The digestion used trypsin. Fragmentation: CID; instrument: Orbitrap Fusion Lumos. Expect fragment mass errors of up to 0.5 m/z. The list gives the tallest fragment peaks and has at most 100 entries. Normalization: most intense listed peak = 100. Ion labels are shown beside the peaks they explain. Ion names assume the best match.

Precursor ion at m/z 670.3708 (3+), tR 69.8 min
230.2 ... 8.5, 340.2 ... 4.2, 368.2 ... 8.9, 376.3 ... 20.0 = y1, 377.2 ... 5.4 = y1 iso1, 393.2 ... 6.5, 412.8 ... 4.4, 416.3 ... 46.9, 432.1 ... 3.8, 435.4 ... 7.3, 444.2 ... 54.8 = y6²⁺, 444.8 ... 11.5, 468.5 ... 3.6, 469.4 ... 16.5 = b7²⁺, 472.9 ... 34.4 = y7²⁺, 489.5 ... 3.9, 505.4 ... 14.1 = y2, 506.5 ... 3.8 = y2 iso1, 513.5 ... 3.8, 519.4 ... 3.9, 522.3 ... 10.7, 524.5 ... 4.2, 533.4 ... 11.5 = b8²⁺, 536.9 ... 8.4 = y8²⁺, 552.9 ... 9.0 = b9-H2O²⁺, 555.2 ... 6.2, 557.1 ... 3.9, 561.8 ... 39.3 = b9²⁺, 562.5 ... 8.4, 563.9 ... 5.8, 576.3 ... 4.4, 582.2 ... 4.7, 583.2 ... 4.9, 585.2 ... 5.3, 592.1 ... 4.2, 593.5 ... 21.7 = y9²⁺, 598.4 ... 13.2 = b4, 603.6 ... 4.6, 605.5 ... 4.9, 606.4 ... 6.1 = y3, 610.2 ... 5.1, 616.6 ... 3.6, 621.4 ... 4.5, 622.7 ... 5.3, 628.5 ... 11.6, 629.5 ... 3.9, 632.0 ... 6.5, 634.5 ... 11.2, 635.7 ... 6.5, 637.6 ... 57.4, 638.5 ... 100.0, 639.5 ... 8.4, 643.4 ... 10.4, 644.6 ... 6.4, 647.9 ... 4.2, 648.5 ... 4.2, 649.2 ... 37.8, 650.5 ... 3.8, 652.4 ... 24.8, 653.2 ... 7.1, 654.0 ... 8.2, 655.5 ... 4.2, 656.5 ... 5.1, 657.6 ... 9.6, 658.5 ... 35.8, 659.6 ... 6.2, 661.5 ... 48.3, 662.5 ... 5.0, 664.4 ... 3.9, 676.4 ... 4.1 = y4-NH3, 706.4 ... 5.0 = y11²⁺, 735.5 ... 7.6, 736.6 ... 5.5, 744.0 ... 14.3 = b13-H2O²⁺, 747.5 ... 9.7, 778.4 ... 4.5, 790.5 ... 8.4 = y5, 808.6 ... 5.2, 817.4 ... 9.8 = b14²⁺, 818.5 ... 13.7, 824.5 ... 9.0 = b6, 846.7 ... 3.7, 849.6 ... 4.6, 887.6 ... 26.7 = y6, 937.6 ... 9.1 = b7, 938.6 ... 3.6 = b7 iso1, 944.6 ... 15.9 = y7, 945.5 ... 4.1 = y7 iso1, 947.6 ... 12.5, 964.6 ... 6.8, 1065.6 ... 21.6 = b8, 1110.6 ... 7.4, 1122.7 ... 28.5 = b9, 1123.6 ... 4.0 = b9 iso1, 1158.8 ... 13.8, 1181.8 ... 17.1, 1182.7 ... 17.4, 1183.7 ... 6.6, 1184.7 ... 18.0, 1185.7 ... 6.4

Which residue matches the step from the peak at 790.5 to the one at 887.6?
Measured gap 97.1 versus residue mass 97.1: a match to proline (P).

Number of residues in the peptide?
The peptide is 15 residues long.

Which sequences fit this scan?
#1 (+229.16)-SPPSPELQGPPSTEK(+229.16): 99%

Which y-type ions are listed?
y1, y2, y3, y5, y6, y7, y8, y9 and y11.